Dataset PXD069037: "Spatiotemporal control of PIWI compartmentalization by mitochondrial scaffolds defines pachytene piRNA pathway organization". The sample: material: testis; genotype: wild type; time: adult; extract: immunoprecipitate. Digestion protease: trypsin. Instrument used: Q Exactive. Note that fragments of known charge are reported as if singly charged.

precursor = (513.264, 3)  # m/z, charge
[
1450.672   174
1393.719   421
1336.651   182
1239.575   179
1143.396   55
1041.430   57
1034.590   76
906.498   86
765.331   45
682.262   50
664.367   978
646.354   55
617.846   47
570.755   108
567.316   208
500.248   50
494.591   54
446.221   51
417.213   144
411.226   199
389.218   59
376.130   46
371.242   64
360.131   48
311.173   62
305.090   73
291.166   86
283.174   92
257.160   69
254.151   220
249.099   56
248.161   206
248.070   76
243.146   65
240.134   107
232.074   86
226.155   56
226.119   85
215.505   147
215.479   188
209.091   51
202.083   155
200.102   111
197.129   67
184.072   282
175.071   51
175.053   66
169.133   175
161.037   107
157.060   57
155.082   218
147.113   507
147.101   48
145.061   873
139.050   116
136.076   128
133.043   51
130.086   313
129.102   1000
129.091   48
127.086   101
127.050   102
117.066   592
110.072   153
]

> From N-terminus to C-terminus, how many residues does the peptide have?
A total of 14 residues.

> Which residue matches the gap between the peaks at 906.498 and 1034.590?
gap=128.092; residue=lysine (K); residue mass=128.095

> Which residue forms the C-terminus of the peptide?
Lysine, i.e. K.

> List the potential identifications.
SGC(cam)AQKNKPGVYTK (99%)

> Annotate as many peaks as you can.
117.066: a2 | 127.050: b2-H2O | 127.086: int(PG-CO) | 129.102: y1-H2O | 130.086: y1-NH3 | 133.043: Imm-C(cam) | 136.076: Imm-Y | 145.061: b2 | 147.113: y1 | 155.082: int(PG) | 200.102: int(AQ) | 226.155: int(KP) | 232.074: int(C(cam)A) | 243.146: int(KN) | 248.161: y2 | 254.151: int(PGV) | 257.160: int(QK) | 305.090: b3 | 360.131: int(C(cam)AQ) | 371.242: int(KNK) | 376.130: b4 | 411.226: y3 | 417.213: int(PGVY) | 567.316: y5 | 646.354: y6-H2O | 664.367: y6 | 906.498: y8 | 1034.590: y9 | 1393.719: y12

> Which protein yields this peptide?
Serine protease 1 (PRSS1, P00760, Bos taurus), residues 218 to 231.

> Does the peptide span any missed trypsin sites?
n = 1; after K6.

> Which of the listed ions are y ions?
y1, y2, y3, y5, y6, y8, y9 and y12.